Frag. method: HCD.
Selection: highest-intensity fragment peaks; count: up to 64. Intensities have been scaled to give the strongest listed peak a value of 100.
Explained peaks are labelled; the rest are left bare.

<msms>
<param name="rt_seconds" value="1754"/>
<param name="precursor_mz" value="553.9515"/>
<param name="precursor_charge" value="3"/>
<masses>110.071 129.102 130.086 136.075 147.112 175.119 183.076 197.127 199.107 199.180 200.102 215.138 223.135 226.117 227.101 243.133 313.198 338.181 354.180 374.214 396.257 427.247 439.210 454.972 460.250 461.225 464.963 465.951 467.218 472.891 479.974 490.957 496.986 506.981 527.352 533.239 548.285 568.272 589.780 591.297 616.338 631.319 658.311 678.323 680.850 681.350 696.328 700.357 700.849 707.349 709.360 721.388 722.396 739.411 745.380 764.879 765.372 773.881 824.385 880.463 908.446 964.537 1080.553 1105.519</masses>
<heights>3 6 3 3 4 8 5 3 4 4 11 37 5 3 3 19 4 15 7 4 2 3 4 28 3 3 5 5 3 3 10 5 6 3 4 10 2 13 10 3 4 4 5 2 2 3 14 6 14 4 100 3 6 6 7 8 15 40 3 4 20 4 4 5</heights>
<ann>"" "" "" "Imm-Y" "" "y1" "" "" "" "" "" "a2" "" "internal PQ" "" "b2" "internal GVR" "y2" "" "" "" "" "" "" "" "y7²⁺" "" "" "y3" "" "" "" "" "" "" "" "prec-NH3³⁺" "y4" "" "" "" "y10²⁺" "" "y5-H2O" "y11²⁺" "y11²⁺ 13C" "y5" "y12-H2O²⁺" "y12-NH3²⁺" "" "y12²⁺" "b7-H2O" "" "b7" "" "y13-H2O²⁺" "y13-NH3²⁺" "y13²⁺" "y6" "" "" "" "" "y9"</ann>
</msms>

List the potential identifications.
LEGVRPSPQQTEYR
Confidence: 0.99

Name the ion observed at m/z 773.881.
It is y13²⁺ at m/z 773.881: the last 13 residues (EGVRPSPQQTEYR), charge 2+.

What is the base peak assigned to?
What appears at m/z 709.360 is y12²⁺, namely the last 12 residues (GVRPSPQQTEYR), charge 2+.

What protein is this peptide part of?
tRNA (uracil-5-)-methyltransferase homolog A (TRMT2A, Q8IZ69), residues 227 to 240.

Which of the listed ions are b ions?
b2 and b7.